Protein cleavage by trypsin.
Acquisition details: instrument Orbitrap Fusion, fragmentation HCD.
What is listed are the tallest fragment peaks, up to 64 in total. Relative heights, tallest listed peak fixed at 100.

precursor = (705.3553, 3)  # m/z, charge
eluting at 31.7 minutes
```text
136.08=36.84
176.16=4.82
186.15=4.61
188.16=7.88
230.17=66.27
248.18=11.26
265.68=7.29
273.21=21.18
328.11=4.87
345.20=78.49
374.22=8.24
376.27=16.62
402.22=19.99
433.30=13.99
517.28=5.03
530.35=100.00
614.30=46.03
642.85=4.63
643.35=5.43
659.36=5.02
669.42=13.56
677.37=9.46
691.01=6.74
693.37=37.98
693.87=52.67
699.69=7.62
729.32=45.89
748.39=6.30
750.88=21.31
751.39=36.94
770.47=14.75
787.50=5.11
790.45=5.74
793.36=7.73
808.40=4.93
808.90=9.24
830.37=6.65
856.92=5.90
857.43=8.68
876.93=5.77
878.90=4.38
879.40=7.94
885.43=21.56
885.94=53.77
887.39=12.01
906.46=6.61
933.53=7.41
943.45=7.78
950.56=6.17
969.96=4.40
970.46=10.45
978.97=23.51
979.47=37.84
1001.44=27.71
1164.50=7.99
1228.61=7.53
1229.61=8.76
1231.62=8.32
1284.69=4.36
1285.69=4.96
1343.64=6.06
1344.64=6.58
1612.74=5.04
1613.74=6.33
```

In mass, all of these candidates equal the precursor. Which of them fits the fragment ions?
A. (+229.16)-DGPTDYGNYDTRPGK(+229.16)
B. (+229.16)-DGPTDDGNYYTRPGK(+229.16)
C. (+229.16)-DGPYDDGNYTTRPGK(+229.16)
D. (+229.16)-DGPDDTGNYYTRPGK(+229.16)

(D)

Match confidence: very strong, 99%
Ion assignments: 530.35: y3, 345.20: b1, 230.17: whole tag, 693.87: y10++ isotope, 614.30: b4, 729.32: b5, 693.37: y10++, 751.39: y11++ isotope, 136.08: immonium Y, 1001.44: b8, 885.43: y14++, 750.88: y11++, 402.22: b2, 376.27: y1, 770.47: y5-NH3, 433.30: y2, 669.42: y4-NH3, 887.39: b7, 808.90: y12++ isotope, 857.43: y13++ isotope, 374.22: a2, 1164.50: b9, 699.69: p-NH3+++, 933.53: y6-NH3, 265.68: y3++, 830.37: b6, 950.56: y6, 856.92: y13++, 876.93: y14-NH3++, 643.35: y9++ isotope, 787.50: y5, 1285.69: y9 isotope, 808.40: y12++, 328.11: int. PDD, 642.85: y9++, 1284.69: y9